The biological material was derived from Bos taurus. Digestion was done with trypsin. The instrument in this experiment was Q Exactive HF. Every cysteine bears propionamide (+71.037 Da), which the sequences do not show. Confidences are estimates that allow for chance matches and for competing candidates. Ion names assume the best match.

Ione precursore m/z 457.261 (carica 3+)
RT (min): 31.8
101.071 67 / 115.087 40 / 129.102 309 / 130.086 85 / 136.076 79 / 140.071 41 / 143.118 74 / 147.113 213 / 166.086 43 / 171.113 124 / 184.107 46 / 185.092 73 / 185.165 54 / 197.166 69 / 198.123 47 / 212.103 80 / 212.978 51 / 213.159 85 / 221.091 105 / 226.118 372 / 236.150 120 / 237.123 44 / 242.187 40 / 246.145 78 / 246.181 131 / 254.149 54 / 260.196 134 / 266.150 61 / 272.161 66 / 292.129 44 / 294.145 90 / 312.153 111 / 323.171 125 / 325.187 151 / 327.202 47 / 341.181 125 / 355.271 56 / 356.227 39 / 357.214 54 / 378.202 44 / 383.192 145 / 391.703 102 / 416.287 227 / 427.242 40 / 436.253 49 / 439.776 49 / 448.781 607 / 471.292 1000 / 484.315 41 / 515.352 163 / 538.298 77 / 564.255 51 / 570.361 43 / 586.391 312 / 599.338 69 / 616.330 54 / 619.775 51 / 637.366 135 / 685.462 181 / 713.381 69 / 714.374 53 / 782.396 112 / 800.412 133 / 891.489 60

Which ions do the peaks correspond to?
[(147.11, "y1"), (246.18, "y2"), (471.29, "y4"), (236.15, "y4++"), (570.36, "y5"), (242.19, "b2"), (355.27, "b3"), (484.32, "b4"), (599.34, "b5"), (713.38, "b6"), (800.41, "b7"), (129.10, "y1-H2O"), (130.09, "y1-NH3"), (356.23, "y3-H2O"), (357.21, "y3-NH3"), (782.40, "b7-H2O"), (391.70, "b7-H2O++"), (325.19, "internal VPQ"), (101.07, "imm(Q)")]

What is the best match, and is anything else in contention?
KILEDNSVPQVK
ID confidence: 0.99
Close rivals: nothing close

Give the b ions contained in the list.
b2, b3, b4, b5, b6 and b7.

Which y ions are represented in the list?
y1, y2, y4 and y5.

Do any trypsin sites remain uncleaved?
Yes, 1: after K1.

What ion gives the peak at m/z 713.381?
The ion observed at m/z 713.381 is b6. It represents the first 6 residues (KILEDN), charge 1+.